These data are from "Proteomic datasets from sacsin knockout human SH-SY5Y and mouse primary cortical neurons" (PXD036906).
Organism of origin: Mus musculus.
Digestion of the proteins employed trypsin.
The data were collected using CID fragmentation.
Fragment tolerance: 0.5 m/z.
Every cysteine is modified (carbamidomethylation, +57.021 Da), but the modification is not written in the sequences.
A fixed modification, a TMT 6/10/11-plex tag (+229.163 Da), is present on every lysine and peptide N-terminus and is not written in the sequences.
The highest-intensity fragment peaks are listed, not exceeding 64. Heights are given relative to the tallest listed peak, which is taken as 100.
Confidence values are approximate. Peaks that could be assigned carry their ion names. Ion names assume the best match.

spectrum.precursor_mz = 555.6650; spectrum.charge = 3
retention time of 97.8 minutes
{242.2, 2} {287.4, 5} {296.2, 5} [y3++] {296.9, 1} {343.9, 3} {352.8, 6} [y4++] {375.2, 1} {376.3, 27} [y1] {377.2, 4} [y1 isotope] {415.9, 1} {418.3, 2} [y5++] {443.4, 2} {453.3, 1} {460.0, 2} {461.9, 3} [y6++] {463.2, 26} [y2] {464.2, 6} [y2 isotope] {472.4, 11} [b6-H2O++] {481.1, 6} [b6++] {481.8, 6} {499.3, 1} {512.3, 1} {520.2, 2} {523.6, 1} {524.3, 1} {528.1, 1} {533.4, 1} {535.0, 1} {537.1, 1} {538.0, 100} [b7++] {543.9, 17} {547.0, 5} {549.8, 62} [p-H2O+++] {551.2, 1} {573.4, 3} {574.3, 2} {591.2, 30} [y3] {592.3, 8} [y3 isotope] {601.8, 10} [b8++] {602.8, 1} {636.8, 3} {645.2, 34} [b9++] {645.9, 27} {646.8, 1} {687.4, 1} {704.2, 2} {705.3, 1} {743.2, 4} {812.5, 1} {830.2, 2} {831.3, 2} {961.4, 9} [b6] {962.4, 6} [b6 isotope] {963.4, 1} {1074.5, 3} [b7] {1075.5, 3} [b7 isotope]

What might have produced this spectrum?
1) TWLLSMIQSK, 0.99

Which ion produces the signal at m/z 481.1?
mz=481.1; ion=b6++; description=the first 6 residues (TWLLSM), charge 2+